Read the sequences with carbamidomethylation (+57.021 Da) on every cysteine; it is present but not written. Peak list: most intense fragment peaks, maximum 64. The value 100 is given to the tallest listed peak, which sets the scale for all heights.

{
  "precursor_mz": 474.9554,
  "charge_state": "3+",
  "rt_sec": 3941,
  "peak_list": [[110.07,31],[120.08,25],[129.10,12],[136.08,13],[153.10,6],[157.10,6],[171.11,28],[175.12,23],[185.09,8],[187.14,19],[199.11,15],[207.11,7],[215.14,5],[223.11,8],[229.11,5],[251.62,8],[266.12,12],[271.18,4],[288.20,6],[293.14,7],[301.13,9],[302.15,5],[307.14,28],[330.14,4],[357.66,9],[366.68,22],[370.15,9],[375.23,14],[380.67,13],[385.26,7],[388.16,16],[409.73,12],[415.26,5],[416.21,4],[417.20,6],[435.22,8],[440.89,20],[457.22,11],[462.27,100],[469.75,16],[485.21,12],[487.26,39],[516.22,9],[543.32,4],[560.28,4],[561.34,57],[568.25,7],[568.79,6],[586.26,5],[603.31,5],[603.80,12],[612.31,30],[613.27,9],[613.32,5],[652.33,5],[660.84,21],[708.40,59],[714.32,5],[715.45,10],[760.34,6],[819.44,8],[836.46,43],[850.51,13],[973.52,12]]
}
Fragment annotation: {"175.12": "y(1)", "288.20": "y(2)", "385.26": "y(3)", "850.51": "y(8)", "215.14": "b(2)", "271.18": "y(2)-NH3", "187.14": "a(2)"}
Suggested sequence: TLVMKPSAPIPIR (fairly high, 90%)
Chemical formula: C65H115N17O16S
Theoretical neutral mass: 1421.8428 Da
Precursor mass error: +1.1 ppm
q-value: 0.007
Species: Phaffia rhodozyma
Neutral mass: 1421.844 Da
Probably mixed in: TPSYHQFVSSLR, charge 3, m/z 474.58; its peaks: b(2) 199.11, y(3) 375.23, y(4) 462.27, y(5) 561.34, y(6) 708.40, b(6) 714.32, y(7) 836.46, y(8) 973.52

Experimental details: Sample: Phaffia rhodozyma. Experimental condition: strain: CBS 6938; genotype: wild type; material: cells; time: 12 h culture; extract: K-ε-GG ubiquitin remnant peptide enrichment. The peptides result from digestion with trypsin. Note that the data were acquired on Q Exactive HF-X with HCD fragmentation.